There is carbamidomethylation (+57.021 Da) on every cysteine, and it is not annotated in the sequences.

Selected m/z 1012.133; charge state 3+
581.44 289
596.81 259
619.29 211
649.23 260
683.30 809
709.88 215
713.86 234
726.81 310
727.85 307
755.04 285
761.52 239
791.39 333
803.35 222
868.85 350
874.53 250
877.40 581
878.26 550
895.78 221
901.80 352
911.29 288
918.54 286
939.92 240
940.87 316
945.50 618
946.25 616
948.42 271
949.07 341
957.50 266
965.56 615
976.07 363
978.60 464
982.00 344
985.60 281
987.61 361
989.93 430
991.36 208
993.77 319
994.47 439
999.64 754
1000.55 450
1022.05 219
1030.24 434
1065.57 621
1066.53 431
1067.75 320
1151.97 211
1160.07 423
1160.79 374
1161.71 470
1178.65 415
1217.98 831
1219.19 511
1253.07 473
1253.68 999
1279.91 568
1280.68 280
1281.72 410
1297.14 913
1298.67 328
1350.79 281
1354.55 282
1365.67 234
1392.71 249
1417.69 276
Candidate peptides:
* TPQNSADCTYNLSSTLTLTSTQYN[+0.9840]SHK at M+1 90%
PTMs: deamidation on N24; Molecular formula: C126H197N35O50S; Calculated mass: 3032.3669 Da; Intensity explained: 30%; Residues the ladder does not order: T1-Q3, Y10-L12, S14-L16, T17-T19, S20-Q22, Y23-K27
Peak annotations:
b(6)-H2O or y(10)-H2O²⁺: 581.44
y(5): 649.23
b(13)²⁺: 726.81
b(14)-H2O²⁺: 761.52
y(14)²⁺: 791.39
b(8): 874.53
b(16)²⁺: 877.40
y(17)²⁺ or y(8)-NH3: 948.42
b(9)-H2O: 957.50
y(8): 965.56
y(18)²⁺: 1030.24
y(20)²⁺: 1160.79
y(21)²⁺: 1217.98
y(22)²⁺: 1253.68
y(23)²⁺: 1297.14
y(24)²⁺: 1354.55
b(12): 1365.67

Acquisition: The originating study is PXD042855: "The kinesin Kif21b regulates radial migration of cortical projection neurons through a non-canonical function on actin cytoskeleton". This one is from Mus musculus. Recorded for this sample: material: brain cortex; time: embryonic day 18. The peptides result from digestion with trypsin. Data were collected with CID fragmentation on Orbitrap Exploris 480. Fragment tolerance: 0.5 m/z.